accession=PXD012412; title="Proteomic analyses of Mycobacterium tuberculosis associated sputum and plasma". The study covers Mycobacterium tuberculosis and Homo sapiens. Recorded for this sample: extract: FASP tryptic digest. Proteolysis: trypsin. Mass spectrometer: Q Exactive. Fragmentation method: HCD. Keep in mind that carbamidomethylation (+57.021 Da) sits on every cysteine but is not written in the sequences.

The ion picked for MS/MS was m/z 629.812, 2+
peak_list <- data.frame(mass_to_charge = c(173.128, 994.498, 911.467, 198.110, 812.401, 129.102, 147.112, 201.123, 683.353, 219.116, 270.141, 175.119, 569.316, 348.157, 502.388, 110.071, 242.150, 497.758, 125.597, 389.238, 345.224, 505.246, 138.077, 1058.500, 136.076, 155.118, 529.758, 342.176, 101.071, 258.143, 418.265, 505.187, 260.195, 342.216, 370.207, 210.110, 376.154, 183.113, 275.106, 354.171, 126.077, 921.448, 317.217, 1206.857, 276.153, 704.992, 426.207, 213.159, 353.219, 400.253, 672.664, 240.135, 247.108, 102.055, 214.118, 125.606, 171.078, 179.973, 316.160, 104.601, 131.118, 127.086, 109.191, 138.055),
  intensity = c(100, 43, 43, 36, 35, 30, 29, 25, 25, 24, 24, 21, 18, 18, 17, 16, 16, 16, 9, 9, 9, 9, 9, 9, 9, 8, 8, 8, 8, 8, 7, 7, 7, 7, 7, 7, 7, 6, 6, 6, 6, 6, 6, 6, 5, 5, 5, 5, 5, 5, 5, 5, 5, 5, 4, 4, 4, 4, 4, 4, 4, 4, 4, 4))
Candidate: TVM[Oxidation]VENSHGLR
Match confidence: 0.99
Modified residues: oxidation on M3; Elemental formula: C51H87N17O18S; Calculated mass: 1257.6136 Da; Bond coverage: 7 of 10; Neutral mass: 1257.609 Da; Specificity: one end was not made by the enzyme; Order taken from the database: T1-V2, S7-H8, G9-L10
Assignments: a2 at 173.13; y9-CH4SO at 994.50; y8 at 911.47; y7 at 812.40; b2 at 201.12; y6 at 683.35; int(VM[Oxidation]-CO) at 219.12; y1 at 175.12; y5 at 569.32; b3 at 348.16; imm H at 110.07; y9-CH4SO^2 at 497.76; y3 at 345.22; y9 at 1058.50; y9^2 at 529.76; y6^2 at 342.18; int(M[Oxidation]VE) at 376.15; b2-H2O at 183.11; y5-H2O^2 at 276.15; int(VM[Oxidation]) at 247.11; imm E at 102.06